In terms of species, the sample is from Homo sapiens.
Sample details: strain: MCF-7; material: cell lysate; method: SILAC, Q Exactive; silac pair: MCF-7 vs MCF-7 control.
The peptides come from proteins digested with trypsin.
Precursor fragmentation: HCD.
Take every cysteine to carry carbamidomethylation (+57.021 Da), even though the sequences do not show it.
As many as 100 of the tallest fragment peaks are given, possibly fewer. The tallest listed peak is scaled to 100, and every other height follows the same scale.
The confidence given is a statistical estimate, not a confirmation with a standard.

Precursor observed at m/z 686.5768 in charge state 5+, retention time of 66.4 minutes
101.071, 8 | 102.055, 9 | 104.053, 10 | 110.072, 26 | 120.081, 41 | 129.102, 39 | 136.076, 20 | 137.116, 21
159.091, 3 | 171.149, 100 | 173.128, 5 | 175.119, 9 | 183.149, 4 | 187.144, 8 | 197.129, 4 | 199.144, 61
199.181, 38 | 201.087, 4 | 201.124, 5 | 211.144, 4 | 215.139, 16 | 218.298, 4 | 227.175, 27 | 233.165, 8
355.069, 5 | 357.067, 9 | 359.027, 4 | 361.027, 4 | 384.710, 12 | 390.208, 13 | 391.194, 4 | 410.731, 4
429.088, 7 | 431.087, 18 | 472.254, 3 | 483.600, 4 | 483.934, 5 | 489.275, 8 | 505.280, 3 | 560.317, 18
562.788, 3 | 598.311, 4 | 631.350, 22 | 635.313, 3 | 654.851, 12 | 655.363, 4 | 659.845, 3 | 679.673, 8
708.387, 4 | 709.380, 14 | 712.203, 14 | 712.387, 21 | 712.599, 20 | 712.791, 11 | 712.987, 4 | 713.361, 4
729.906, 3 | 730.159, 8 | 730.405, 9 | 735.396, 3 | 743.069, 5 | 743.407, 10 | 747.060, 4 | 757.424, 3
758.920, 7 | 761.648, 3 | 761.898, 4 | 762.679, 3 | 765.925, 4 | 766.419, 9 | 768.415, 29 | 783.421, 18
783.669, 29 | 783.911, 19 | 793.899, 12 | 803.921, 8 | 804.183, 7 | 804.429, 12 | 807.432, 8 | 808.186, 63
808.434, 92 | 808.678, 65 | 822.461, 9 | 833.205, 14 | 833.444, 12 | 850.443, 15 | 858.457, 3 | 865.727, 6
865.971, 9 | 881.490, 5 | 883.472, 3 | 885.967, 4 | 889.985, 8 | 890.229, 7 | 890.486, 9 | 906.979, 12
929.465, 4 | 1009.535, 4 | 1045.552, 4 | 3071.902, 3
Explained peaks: 175.119: y1+ | 390.208: y4+ | 489.275: y5+ | 560.317: y6+ | 631.350: y7+ | 768.415: y8+ | 384.710: y8++ | 881.490: y9+ | 1009.535: y10+ | 505.280: y10++ | 562.788: y11++ | 598.311: y12++ | 654.851: y13++ | 793.899: y15++ | 850.443: y16++ | 906.979: y17++ | 199.144: b2+ | 808.434: b16++ | 472.254: y5-NH3+ | 735.396: b15-H2O++ | 171.149: a2+ | 199.181: internal-LL-CO | 227.175: internal-LL | 101.071: imm(Q) | 102.055: imm(E) | 110.072: imm(H) | 120.081: imm(F) | 136.076: imm(Y)
First choice: VVVSGGRGLKSGENFKLLYDLADQLHAAVGASR at M+1
Chance of being right: 0.90
Runners-up: nothing close
Calculated monoisotopic mass: 3426.8372 Da; Backbone bonds with an ion: 15 of 32; Protein match: Electron transfer flavoprotein subunit alpha, mitochondrial (ETFA, P13804); Residues: 217-249; Order not shown by the fragments: V3-K16, Y19-D20, G30-S32